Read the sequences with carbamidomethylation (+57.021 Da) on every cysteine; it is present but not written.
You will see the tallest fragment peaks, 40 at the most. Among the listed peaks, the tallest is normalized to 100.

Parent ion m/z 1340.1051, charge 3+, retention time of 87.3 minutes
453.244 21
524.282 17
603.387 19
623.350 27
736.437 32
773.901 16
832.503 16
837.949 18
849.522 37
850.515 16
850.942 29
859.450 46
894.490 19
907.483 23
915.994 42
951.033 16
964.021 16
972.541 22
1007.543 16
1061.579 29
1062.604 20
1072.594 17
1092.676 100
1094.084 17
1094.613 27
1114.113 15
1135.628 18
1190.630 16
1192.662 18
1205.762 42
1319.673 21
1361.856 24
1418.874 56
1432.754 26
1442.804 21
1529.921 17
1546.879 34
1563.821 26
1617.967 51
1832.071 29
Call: HLQLAIRNDEELNK[Carbamyl]LLSGVTIAQGGVLPNIQAVLLPK, probability 0.35 / something unlisted, probability 0.65
Neutral mass: 4017.293 Da
Ion assignments:
- 453.244: int PNIQ
- 524.282: int PNIQA
- 603.387: y11++
- 623.350: int PNIQAV
- 773.901: b13++
- 832.503: b7+
- 850.942: b14-NH3++
- 859.450: b14++
- 907.483: b15-NH3++
- 915.994: b15++
- 964.021: b16-NH3++
- 972.541: b16++
- 1007.543: b17-NH3++
- 1061.579: b9+
- 1092.676: y10+
- 1094.084: b19++
- 1135.628: b20-H2O++
- 1190.630: b10+
- 1192.662: b21-NH3++
- 1205.762: y11+
- 1319.673: b11+
- 1361.856: y13+
- 1418.874: y14+
- 1432.754: b12+
- 1529.921: y15-NH3+
- 1617.967: y16+
- 1832.071: y18+

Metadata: Sample organism: Dreissena polymorpha. Protein digestion was performed with trypsin. Instrument used: Q Exactive.